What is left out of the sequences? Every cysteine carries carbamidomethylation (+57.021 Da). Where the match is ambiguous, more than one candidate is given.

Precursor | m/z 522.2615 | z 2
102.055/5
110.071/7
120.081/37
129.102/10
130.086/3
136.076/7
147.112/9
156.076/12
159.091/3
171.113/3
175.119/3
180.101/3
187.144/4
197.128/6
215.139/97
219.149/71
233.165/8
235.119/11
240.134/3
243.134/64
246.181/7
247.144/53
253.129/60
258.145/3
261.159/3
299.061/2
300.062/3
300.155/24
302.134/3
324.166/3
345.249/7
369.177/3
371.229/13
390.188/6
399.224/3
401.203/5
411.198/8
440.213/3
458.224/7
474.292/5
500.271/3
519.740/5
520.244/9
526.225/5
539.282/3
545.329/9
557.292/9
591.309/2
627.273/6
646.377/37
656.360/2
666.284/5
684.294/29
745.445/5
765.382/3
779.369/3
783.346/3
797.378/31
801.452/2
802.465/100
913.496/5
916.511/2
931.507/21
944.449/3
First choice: VFLGTDSAPH (firm)
PTMs: none; Calculated monoisotopic mass: 1042.5084 Da; Error: +0.1 ppm; Backbone bonds with an ion: 9 of 9; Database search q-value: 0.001; Protein: Dihydroorotase (pyrC, Q8X8N8); Location: 246-255; Organism: Escherichia coli; Stretches of unproven order: none
Matched peaks: 156.076 -> y1, 253.129 -> y2, 324.166 -> y3, 411.198 -> y4, 526.225 -> y5, 627.273 -> y6, 684.294 -> y7, 797.378 -> y8, 944.449 -> y9, 247.144 -> b2, 235.119 -> y2-H2O, 666.284 -> y7-H2O, 779.369 -> y8-H2O, 390.188 -> y8-H2O(2+), 219.149 -> a2, 110.071 -> imm H, 120.081 -> imm F

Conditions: Derived from Escherichia coli. Recorded for this sample: material: cells; medium: M9 minimal medium with glucose; extract: TCA-acetone protein extract, FASP tryptic digest; treatment: 13C-glucose labelling; dose: 5% 13C atom abundance. Proteolytic enzyme: trypsin. Acquired on Orbitrap Fusion with HCD.